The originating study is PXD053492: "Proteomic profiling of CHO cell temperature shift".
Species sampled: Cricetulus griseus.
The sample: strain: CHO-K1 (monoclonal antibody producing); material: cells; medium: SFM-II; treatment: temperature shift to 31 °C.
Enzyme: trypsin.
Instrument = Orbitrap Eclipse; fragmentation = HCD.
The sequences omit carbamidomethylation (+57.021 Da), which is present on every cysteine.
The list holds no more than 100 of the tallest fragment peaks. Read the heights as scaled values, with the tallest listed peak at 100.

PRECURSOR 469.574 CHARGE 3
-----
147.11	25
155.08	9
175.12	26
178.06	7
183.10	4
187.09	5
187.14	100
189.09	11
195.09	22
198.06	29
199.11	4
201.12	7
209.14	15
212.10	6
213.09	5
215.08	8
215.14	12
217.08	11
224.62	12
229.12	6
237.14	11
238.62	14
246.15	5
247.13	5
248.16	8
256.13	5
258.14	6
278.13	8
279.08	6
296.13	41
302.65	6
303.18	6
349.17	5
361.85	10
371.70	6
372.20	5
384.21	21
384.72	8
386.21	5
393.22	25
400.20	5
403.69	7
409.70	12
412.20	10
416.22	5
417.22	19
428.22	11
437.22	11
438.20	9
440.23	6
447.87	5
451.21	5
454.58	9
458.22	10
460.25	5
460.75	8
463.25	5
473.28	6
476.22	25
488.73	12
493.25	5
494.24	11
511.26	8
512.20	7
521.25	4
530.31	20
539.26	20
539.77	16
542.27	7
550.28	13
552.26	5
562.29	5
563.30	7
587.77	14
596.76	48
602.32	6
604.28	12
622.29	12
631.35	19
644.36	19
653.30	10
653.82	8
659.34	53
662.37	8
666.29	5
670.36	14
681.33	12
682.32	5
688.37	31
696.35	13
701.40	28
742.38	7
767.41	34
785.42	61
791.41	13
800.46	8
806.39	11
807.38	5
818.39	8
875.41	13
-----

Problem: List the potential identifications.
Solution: GHTPTQPGTLNQR
How sure: 99%

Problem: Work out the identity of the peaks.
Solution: y_1 = 175.12, y_2 = 303.18, y_3 = 417.22, y_4 = 530.31, y_5 = 631.35, y_6 = 688.37, y_7 = 785.42, y_7^2 = 393.22, b_2 = 195.09, b_3 = 296.13, b_5 = 494.24, b_6 = 622.29, y_3-NH3 = 400.20, y_6-H2O = 670.36, y_7-H2O = 767.41, y_7-H2O^2 = 384.21, b_3-H2O = 278.13, b_5-H2O = 476.22, b_5-H2O^2 = 238.62, b_6-H2O = 604.28, b_6-H2O^2 = 302.65, int(PGT) = 256.13, int(TPTQ) = 428.22

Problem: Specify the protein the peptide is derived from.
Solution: Basement membrane-specific heparan sulfate proteoglycan core protein (Hspg2, A0A8C2N3A8), residues 648 to 660.

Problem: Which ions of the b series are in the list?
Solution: b2, b3, b5 and b6.